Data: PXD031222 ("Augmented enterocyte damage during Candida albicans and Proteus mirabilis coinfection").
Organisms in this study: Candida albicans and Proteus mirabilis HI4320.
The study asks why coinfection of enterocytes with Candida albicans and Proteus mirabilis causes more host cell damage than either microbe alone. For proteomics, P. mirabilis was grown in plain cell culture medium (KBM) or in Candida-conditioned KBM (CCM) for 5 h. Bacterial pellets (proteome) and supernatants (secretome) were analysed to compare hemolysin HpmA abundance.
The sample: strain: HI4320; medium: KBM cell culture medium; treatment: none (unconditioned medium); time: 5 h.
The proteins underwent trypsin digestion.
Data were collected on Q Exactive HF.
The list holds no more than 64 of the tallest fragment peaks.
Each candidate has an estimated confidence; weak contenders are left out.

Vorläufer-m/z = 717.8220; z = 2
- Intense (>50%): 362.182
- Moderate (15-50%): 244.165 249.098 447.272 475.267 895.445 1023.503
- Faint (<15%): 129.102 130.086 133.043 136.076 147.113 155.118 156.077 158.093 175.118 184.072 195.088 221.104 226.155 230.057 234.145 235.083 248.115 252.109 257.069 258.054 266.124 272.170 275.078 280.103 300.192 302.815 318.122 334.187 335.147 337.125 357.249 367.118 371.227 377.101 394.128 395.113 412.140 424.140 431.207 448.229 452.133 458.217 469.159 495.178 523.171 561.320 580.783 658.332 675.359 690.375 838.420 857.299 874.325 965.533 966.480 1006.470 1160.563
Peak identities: {"175.118": "y1", "335.147": "y2", "448.229": "y3", "561.320": "y4", "675.359": "y5", "838.420": "y6", "895.445": "y7", "966.480": "y8", "1023.503": "y9", "1160.563": "y10", "580.783": "y10++", "275.078": "b2", "412.140": "b3", "469.159": "b4", "874.325": "b8", "158.093": "y1-NH3", "318.122": "y2-NH3", "431.207": "y3-NH3", "658.332": "y5-NH3", "1006.470": "y9-NH3", "257.069": "b2-H2O", "258.054": "b2-NH3", "394.128": "b3-H2O", "395.113": "b3-NH3", "452.133": "b4-NH3", "523.171": "b5-NH3", "857.299": "b8-NH3", "133.043": "a1", "266.124": "int(HGA)", "136.076": "imm Y"}
Best candidate: C(cam)NHGAGYNIIC(cam)R, probability 99%
Mods: carbamidomethylation on C1 and carbamidomethylation on C11 | Formula: C58H91N21O18S2 | Monoisotopic mass: 1433.6292 Da | Matched intensity: 38% | Species: Proteus mirabilis